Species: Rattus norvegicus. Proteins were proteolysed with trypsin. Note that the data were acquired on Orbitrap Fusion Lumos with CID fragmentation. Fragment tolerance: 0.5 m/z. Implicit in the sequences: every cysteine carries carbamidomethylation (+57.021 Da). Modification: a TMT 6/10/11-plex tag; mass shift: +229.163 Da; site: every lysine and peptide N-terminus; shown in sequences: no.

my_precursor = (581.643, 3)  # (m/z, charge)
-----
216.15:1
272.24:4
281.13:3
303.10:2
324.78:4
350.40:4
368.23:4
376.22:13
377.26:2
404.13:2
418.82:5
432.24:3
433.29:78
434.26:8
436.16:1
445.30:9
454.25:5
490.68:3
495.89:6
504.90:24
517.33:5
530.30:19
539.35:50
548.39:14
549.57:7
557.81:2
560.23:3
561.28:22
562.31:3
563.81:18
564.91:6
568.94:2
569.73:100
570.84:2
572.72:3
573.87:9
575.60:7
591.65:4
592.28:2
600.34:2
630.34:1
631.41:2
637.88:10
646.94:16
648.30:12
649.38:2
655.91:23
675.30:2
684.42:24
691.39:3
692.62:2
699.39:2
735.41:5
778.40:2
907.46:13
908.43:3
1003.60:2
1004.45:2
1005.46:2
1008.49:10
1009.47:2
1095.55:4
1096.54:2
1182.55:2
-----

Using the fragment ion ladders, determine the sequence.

Precursor m/z 581.643 at 3+ works out to 1741.907 Da neutral mass.

y series, read from the C-terminus, beginning at water plus a proton (19.018):
y1 376.22: +357.20 = K(+229.16)
y2 433.29: +57.07 = G
y3 561.28: +127.99 = Q
y4 648.30: +87.02 = S
y5 735.41: +87.11 = S
Difference between MH+ and the last y ion: 1007.50 = a gap, not read here

b series (read from the N-terminus; start 1.007, a proton):
b2 404.13: +403.12 = a gap consistent with S + S, after taking off the terminal +229.16
b3 517.33: +113.20 = L/I
b5 691.39: +174.06 = a gap consistent with S + S
b6 778.40: +87.01 = S
b7 907.46: +129.06 = E
b8 1008.49: +101.03 = T
b9 1095.55: +87.06 = S
b10 1182.55: +87.00 = S
Last b ion to whole peptide (MH+, less water): 542.35 = a gap, not read here

That gives (403.12 Da)L(174.06 Da)SETSSQGK; these steps do not settle the rest. Mass does not tell L from I, so L stands for either.

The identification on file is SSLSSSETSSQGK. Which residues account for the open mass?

403.12: (tmt)-SS, 403.227 by calculation
174.06: SS, 174.064 by calculation
The whole peptide comes to 1741.910 Da, against 1741.907 measured.

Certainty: confident
Fragment matches:
281.13,y3++
324.78,y4++
368.23,y5++
376.22,y1
377.26,y1 isotope
404.13,b2
418.82,y6++
433.29,y2
434.26,y2 isotope
445.30,b7-H2O++
454.25,b7++
495.89,b8-H2O++
504.90,b8++
517.33,b3
539.35,b9-H2O++
548.39,b9++
561.28,y3
562.31,y3 isotope
646.94,b11-H2O++
648.30,y4
649.38,y4 isotope
655.91,b11++
675.30,b12-H2O++
684.42,b12++
691.39,b5
735.41,y5
778.40,b6
907.46,b7
908.43,b7 isotope
1008.49,b8
1009.47,b8 isotope
1095.55,b9
1096.54,b9 isotope
1182.55,b10